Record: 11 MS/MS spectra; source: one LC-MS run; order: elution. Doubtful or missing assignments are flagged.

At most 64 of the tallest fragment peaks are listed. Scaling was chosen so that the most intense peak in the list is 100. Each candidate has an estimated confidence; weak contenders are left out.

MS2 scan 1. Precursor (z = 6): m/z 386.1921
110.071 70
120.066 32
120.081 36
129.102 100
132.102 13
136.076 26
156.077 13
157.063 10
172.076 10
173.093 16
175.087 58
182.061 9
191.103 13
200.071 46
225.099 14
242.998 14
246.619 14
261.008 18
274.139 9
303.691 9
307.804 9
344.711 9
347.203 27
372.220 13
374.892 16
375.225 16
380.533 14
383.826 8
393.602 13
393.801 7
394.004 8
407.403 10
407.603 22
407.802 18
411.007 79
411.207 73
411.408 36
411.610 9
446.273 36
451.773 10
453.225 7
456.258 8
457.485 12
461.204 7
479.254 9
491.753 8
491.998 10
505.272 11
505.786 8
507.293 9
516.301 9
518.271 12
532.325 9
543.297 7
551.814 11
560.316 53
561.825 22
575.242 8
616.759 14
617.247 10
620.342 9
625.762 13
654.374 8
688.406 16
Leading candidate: NFSHGTHEYHAETIKNVRTA (0.90)
Calculated monoisotopic mass: 2311.1094 Da
Mass error: -0.2 ppm
Peak labels: 110.071 is imm. H; 120.081 is imm. F; 136.076 is imm. Y; 173.093 is y2-H2O; 191.103 is y2; 344.711 is y6(2+); 347.203 is y3; 446.273 is y4; 451.773 is y8(2+); 507.293 is y9-H2O(2+); 516.301 is y9(2+); 543.297 is y5-NH3; 551.814 is y10(2+); 560.316 is y5; 620.342 is y11(2+); 688.406 is y6

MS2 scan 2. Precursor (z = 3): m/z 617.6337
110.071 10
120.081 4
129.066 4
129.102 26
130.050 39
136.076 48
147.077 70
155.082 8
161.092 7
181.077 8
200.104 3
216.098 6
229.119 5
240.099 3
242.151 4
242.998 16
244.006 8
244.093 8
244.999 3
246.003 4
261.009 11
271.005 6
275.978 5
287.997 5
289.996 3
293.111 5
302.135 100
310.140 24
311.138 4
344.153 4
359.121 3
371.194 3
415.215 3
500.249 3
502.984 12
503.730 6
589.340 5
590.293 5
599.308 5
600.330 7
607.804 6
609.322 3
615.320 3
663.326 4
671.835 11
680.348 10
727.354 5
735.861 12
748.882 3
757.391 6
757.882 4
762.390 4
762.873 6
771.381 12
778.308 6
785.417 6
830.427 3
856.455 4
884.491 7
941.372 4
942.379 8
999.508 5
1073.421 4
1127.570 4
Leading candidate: AGDDKKGIVDQSQQAYQ (0.99)
Calculated monoisotopic mass: 1849.8806 Da
Mass error: -0.7 ppm
Peak labels: 129.066 is b2; 130.050 is y1-NH3; 136.076 is imm. Y; 147.077 is y1; 200.104 is internal QA; 216.098 is a3; 244.093 is b3; 293.111 is y2-NH3; 310.140 is y2; 359.121 is b4; 607.804 is b12(2+); 663.326 is b13-NH3(2+); 671.835 is b13(2+); 727.354 is b14-NH3(2+); 735.861 is b14(2+); 762.873 is b15-NH3(2+); 771.381 is b15(2+); 785.417 is b8; 884.491 is b9; 999.508 is b10; 1127.570 is b11

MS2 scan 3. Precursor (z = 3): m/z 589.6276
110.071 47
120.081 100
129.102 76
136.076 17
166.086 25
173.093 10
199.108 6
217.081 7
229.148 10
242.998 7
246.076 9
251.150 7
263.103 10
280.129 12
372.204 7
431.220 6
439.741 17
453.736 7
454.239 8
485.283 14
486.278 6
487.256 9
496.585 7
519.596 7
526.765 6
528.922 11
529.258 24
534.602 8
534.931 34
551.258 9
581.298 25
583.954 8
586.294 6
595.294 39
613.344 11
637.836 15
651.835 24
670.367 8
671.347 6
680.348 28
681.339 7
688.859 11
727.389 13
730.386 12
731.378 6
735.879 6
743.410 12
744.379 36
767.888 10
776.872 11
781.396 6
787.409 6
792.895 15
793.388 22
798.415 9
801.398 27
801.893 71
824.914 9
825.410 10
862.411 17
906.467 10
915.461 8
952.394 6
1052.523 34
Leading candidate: SGRAIQGGTSHHLGQNF (0.99)
Calculated monoisotopic mass: 1765.8608 Da
Mass error: +0.1 ppm
Peak labels: 110.071 is imm. H; 120.081 is imm. F; 166.086 is y1; 251.150 is internal HL; 263.103 is y2-NH3; 280.129 is y2; 372.204 is b4; 485.283 is b5; 526.765 is b11(2+); 583.954 is parent-NH3(3+); 586.294 is b12-H2O(2+); 595.294 is b12(2+); 613.344 is b6; 651.835 is b13(2+); 670.367 is b7; 671.347 is b14-H2O(2+); 680.348 is b14(2+); 727.389 is b8; 744.379 is b15(2+); 792.895 is b16-NH3(2+); 801.398 is b16(2+); 915.461 is b10; 1052.523 is b11

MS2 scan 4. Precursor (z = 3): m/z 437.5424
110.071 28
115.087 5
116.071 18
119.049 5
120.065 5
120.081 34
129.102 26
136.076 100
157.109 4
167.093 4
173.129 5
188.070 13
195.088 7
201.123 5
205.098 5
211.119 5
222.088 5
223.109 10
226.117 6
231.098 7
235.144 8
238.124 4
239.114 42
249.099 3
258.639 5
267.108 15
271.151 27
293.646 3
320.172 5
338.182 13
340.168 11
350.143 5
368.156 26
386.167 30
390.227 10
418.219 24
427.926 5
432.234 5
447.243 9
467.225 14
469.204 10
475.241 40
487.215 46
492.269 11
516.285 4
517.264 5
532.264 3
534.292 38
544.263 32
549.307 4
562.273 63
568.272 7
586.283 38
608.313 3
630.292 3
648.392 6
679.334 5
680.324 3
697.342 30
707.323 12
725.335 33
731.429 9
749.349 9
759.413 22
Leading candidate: RNFGSYVTHET (0.99)
Calculated monoisotopic mass: 1309.6051 Da
Mass error: +0.2 ppm
Peak labels: 110.071 is imm. H; 120.065 is y1; 120.081 is imm. F; 136.076 is imm. Y; 173.129 is internal VT-CO; 201.123 is internal VT; 205.098 is internal FG; 211.119 is internal TH-CO; 231.098 is y2-H2O; 238.124 is b4(2+); 239.114 is internal TH; 249.099 is internal HE-H2O; 267.108 is internal HE; 271.151 is b2; 293.646 is y5(2+); 320.172 is internal VTH-H2O; 338.182 is internal VTH; 368.156 is y3-H2O; 386.167 is y3; 390.227 is a3; 418.219 is b3; 447.243 is a4; 467.225 is internal VTHE; 469.204 is y4-H2O; 475.241 is b4; 487.215 is y4; 544.263 is b5-H2O; 562.273 is b5; 568.272 is y5-H2O; 586.283 is y5; 697.342 is a6; 707.323 is b6-H2O; 725.335 is b6; 749.349 is y6

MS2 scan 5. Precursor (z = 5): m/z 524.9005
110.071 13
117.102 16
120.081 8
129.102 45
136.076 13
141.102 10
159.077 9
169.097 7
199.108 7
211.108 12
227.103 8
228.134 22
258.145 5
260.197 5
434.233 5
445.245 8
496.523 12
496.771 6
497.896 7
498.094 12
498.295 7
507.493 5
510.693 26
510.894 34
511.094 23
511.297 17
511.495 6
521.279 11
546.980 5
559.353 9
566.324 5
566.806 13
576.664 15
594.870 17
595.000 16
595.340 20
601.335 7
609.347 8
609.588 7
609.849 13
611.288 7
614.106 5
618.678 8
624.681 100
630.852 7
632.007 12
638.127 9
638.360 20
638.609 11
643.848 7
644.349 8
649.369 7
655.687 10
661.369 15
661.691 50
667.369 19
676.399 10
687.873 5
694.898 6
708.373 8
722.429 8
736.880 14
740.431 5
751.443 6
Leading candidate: APESAPLKSKM[+15.9949]IYASSKDAIKKKL (0.90)
Calculated monoisotopic mass: 2619.4670 Da
Mass error: -0.3 ppm
Peak labels: 136.076 is imm. Y; 141.102 is a2; 169.097 is b2; 260.197 is y2; 496.771 is b10-NH3(2+); 510.693 is y23(5+); 510.894 is y23(5+) M+1; 511.094 is y23(5+) M+2; 511.297 is y23(5+) M+3; 559.353 is y10(2+); 594.870 is y11(2+); 676.399 is y12(2+); 708.373 is b13-NH3(2+); 722.429 is y19(3+)

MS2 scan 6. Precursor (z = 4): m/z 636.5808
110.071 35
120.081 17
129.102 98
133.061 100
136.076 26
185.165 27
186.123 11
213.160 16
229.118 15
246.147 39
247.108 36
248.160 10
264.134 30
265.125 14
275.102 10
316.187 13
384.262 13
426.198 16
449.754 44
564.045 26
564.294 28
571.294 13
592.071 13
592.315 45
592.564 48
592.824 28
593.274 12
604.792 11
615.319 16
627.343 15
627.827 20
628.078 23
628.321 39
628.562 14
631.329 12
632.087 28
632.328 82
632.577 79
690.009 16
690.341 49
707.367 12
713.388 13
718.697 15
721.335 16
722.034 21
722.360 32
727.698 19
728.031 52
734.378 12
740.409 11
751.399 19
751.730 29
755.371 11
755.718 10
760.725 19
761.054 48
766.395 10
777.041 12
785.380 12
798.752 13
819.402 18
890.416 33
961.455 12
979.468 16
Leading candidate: QYDSTHGKFHGTVKAENGKLVIN (0.60)
Peak labels: 110.071 is imm. H; 120.081 is imm. F; 133.061 is y1; 136.076 is imm. Y; 229.118 is y2-NH3; 246.147 is y2; 264.134 is a2; 275.102 is b2-NH3; 632.087 is parent-H2O(4+); 632.328 is parent-NH3(4+); 632.577 is parent-NH3(4+) M+1; 721.335 is b13-NH3(2+); 740.409 is y14(2+); 751.399 is y21(3+); 751.730 is y21(3+) M+1; 785.380 is b14-NH3(2+); 979.468 is b18(2+)

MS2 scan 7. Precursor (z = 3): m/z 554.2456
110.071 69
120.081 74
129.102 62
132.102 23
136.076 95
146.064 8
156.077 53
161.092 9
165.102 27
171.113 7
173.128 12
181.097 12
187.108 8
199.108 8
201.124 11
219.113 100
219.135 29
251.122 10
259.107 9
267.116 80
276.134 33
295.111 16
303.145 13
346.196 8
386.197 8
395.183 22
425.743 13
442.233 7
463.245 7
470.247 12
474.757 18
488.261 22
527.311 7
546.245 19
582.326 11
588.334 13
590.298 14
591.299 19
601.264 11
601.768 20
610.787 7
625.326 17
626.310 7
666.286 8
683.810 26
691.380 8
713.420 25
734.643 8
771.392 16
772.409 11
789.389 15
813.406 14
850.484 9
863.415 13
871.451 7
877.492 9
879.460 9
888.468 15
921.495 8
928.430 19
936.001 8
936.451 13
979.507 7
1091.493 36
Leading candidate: YMFQYDSTHGKFH (0.99)
Calculated monoisotopic mass: 1659.7140 Da
Mass error: +0.6 ppm
Peak labels: 110.071 is imm. H; 120.081 is imm. F; 136.076 is imm. Y; 156.077 is y1; 267.116 is a2; 276.134 is internal FQ; 295.111 is b2; 303.145 is y2; 470.247 is y4-H2O; 488.261 is y4; 546.245 is y9(2+); 601.264 is y10-H2O(2+); 601.768 is y10-NH3(2+); 625.326 is y5; 683.810 is y11(2+); 813.406 is y7; 928.430 is y8; 1091.493 is y9

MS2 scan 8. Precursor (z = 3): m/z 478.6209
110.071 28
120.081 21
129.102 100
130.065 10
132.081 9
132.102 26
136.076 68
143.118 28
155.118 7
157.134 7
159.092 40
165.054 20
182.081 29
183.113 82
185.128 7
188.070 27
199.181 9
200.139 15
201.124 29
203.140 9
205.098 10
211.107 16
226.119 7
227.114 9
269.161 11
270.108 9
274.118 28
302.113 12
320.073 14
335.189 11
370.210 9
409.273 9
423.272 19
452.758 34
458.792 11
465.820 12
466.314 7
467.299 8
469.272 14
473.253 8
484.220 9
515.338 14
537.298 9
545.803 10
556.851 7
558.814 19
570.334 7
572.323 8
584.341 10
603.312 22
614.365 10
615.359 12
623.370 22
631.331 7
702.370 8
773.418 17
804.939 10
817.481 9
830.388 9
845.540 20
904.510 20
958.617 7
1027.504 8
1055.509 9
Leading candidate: KHGKAPILIATDVA (0.90)
Calculated monoisotopic mass: 1432.8402 Da
Mass error: +0.5 ppm
Peak labels: 110.071 is imm. H; 423.272 is b8(2+); 515.338 is b10(2+); 556.851 is b11-H2O(2+); 614.365 is b12-H2O(2+); 623.370 is b12(2+); 845.540 is b8; 958.617 is b9

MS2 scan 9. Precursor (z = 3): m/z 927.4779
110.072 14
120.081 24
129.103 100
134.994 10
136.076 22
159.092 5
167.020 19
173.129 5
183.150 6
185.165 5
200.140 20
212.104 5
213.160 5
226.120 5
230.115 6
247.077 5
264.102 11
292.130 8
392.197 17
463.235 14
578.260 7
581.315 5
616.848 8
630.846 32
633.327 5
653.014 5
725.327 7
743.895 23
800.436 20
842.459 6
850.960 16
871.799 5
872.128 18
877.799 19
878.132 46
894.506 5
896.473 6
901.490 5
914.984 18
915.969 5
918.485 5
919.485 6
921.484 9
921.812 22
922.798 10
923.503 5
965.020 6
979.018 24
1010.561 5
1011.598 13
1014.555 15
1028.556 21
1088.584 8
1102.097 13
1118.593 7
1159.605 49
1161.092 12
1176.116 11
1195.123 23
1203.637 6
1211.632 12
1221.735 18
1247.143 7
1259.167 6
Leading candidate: RGSQQYRALTVPELTQQVFDAKNM (0.99)
Calculated monoisotopic mass: 2779.4075 Da
Mass error: +1.6 ppm
Peak labels: 120.081 is imm. F; 136.076 is imm. Y; 200.140 is internal AK; 212.104 is internal TQ-H2O; 230.115 is internal TQ; 247.077 is y2-NH3; 264.102 is y2; 292.130 is internal QY; 392.197 is y3; 463.235 is y4; 578.260 is y5; 581.315 is b10(2+); 630.846 is b11(2+); 725.327 is y6; 743.895 is b13(2+); 800.436 is b14(2+); 850.960 is b15(2+); 914.984 is b16(2+); 921.484 is parent-H2O(3+); 921.812 is parent-NH3(3+); 979.018 is b17(2+); 1028.556 is b18(2+); 1102.097 is b19(2+); 1159.605 is b20(2+); 1195.123 is b21(2+); 1259.167 is b22(2+)

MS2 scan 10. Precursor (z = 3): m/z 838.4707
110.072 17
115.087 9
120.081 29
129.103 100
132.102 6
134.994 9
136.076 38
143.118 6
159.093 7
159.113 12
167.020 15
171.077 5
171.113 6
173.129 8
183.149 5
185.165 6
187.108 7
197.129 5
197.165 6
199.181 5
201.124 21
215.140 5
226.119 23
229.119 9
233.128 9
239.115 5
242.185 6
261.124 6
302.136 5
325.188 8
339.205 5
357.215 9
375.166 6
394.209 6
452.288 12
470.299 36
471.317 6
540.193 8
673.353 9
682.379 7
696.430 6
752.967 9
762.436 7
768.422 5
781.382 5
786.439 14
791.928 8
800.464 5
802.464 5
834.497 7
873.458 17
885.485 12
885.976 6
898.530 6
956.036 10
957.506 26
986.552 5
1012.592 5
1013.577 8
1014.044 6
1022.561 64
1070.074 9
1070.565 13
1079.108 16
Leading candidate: DLKLPVEDKIRIIAQKIYGADD (0.90)
Calculated monoisotopic mass: 2512.3901 Da
Mass error: +0.1 ppm
Peak labels: 136.076 is imm. Y; 201.124 is a2; 229.119 is b2; 339.205 is b3-H2O; 357.215 is b3; 452.288 is b4-H2O; 470.299 is b4; 540.193 is y5; 673.353 is y12-NH3(2+); 682.379 is internal PVEDKI; 762.436 is y20(3+); 781.382 is y7; 802.464 is y14(2+); 1014.044 is y18-NH3(2+); 1022.561 is y18(2+); 1079.108 is y19(2+)

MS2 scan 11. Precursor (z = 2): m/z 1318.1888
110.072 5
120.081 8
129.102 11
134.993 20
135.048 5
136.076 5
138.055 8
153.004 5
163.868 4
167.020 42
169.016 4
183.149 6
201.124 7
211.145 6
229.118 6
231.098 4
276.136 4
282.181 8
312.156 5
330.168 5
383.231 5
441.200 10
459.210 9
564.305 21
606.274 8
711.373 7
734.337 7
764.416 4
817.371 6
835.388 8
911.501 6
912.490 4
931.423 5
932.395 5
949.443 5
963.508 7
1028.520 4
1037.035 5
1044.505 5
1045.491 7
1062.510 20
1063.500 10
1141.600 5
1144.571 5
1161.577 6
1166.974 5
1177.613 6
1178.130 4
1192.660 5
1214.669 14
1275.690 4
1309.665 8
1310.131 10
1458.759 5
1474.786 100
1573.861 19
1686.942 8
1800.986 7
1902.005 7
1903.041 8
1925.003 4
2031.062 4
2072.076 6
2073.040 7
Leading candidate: DLTEFQTNLVPYPRIHFPLATY (0.90)
Calculated monoisotopic mass: 2634.3482 Da
Mass error: +5.6 ppm
Peak labels: 110.072 is imm. H; 120.081 is imm. F; 136.076 is imm. Y; 183.149 is internal PL-CO; 201.124 is a2; 211.145 is internal PL; 229.118 is b2; 231.098 is internal TE; 276.136 is internal FQ; 282.181 is internal PLA; 312.156 is b3-H2O; 330.168 is b3; 383.231 is internal PLAT; 441.200 is b4-H2O; 459.210 is b4; 564.305 is y5; 606.274 is b5; 711.373 is y6; 734.337 is b6; 817.371 is b7-H2O; 835.388 is b7; 931.423 is b8-H2O; 932.395 is b8-NH3; 949.443 is b8; 1044.505 is b9-H2O; 1045.491 is b9-NH3; 1062.510 is b9; 1141.600 is b19(2+); 1144.571 is b10-NH3; 1161.577 is b10; 1214.669 is y10; 1309.665 is parent-NH3(2+); 1474.786 is y12; 1573.861 is y13; 1686.942 is y14; 1800.986 is y15; 1902.005 is y16; 1925.003 is b16; 2072.076 is b17

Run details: The study covers Escherichia coli and Homo sapiens. Sample details: strain: A549; material: cells. The spectra come from peptides that were not subjected to protease digestion. Fragmentation by HCD; spectra measured on Orbitrap Exploris 480.